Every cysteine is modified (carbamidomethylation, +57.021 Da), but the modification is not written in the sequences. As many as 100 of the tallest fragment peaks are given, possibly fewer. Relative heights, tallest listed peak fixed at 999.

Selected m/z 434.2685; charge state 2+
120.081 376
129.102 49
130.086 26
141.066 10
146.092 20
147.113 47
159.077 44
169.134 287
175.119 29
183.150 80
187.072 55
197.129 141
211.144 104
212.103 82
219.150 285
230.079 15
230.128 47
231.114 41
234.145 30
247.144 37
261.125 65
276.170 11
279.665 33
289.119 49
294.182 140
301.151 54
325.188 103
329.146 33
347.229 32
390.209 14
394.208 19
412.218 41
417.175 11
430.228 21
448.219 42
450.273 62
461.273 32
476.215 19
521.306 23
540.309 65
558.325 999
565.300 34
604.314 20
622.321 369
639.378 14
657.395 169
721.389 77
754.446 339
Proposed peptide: LPVPNLSK (firm)
Modified residues: none | Theoretical neutral mass: 866.5226 Da | Mass error: -0.1 ppm | Share of listed intensity explained: 60% | From protein: U6 snRNA phosphodiesterase (LOC113495790, A0A7E5VQC8) | Organism: Trichoplusia ni | Observed mass: 866.522 Da
Fragment annotation: y1-H2O at 129.102; y1-NH3 at 130.086; y1 at 147.113; internal-PV-CO at 169.134; a2 at 183.150; internal-PV at 197.129; b2 at 211.144; internal-PN at 212.103; y2 at 234.145; y5^2 at 279.665; internal-PVP at 294.182; internal-PNL at 325.188; y3 at 347.229; internal-PNLS at 412.218; y4 at 461.273; b5 at 521.306; y5-H2O at 540.309; y5 at 558.325; y6-H2O at 639.378; y6 at 657.395; y7 at 754.446

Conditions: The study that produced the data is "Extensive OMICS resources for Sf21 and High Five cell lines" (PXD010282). The study covers Spodoptera frugiperda and Trichoplusia ni. Sample details: strain: High Five; material: cells; extract: tryptic peptides, high pH reversed-phase prefractionated; method: MaxQuant Andromeda peak list, HCD FTMS. The protein sample was treated with trypsin for digestion. Fragment peaks have been charge-reduced to 1+ wherever their charge could be determined.